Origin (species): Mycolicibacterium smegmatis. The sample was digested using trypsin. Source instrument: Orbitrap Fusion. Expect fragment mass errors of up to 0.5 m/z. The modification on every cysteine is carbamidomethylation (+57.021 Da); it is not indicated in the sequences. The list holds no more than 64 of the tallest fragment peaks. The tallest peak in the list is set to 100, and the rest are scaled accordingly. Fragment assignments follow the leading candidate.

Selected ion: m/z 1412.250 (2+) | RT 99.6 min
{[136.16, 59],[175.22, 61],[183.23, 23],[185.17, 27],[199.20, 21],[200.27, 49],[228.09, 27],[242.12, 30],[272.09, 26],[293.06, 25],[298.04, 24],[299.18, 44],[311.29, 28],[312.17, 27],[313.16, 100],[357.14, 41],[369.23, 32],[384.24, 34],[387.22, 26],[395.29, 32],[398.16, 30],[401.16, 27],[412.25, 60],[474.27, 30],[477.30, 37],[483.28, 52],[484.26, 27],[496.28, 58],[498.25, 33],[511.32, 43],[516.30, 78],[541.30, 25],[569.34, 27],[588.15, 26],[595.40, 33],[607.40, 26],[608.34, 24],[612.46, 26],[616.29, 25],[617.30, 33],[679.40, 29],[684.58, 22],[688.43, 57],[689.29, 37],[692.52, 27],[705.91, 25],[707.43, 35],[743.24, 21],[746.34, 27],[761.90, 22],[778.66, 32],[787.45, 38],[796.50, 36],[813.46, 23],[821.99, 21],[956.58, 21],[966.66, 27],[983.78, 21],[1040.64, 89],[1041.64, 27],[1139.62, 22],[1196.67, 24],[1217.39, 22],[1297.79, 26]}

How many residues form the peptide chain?
Residues: 29.

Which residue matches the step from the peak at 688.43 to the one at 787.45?
The residue matching the gap of 99.02 is valine (V), residue mass 99.07.

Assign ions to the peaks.
175.22 = y(1) +R, 516.30 = y(4) +PIM, 617.30 = y(5) +T, 688.43 = y(6) +A, 787.45 = y(7) +V, 1040.64 = y(10) +GPV, 1139.62 = y(11) +V, 1196.67 = y(12) +G, 1297.79 = y(13) +T, 185.17 = b(2) +LA, 313.16 = b(3) +Q, 412.25 = b(4) +V, 511.32 = b(5) +V, 612.46 = b(6) +T, 796.50 = b(8) +LA, 401.16 = y(3)-H2O, 498.25 = y(4)-H2O, 395.29 = b(4)-NH3, 595.40 = b(6)-NH3, 707.43 = b(7)-H2O, 384.24 = a(4), 483.28 = a(5), 1041.64 = y(10) isotope

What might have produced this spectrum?
LAQVVTLADGESGVADTGVGPVVATPIMR
Posterior probability: 99%

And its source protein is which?
Non-ribosomal peptide synthetase (mps1, Q3L892), residues 2526 to 2554 (not unique: other genes encoding it, 1).